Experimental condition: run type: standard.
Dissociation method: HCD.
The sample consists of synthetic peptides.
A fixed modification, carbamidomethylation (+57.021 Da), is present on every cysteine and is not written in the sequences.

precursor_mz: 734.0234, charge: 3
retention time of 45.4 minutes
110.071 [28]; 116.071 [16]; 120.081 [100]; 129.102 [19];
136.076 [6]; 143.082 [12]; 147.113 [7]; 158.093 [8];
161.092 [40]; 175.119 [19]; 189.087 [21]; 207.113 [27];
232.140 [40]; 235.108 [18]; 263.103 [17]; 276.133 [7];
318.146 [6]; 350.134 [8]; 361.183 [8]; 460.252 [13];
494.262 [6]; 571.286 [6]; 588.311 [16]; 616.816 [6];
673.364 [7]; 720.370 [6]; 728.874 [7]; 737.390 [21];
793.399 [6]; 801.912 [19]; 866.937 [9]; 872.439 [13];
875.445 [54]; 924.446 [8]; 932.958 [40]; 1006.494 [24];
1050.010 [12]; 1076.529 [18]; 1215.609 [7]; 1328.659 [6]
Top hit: TSFDFEQLRGFHFQVEGR
Conf.: 99%
Modifications: none
Formula: C100H142N28O29
Neutral mass: 2199.048 Da
Stretches of unproven order: G10-F11, H12-F13
Matched peaks:
  110.07 imm H
  120.08 imm F
  158.09 y(1)-17
  161.09 a(2)
  175.12 y(1)
  189.09 b(2)
  207.11 int(SF-28)
  232.14 y(2)
  235.11 int(SF)
  263.10 int(FD)
  276.13 int(FQ)
  318.15 b(3)-18
  350.13 int(SFD)
  361.18 y(3)
  460.25 y(4)
  571.29 y(5)-17
  588.31 y(5)
  616.82 y(10)^2+
  673.36 y(11)^2+
  728.87 y(12)-17^2+
  737.39 y(12)^2+
  793.40 y(13)-17^2+
  801.91 y(13)^2+
  866.94 y(14)-17^2+
  872.44 y(7)
  875.45 y(14)^2+
  924.45 y(15)-17^2+
  932.96 y(15)^2+
  1006.49 y(16)^2+
  1050.01 y(17)^2+
  1076.53 y(9)
  1215.61 y(10)-17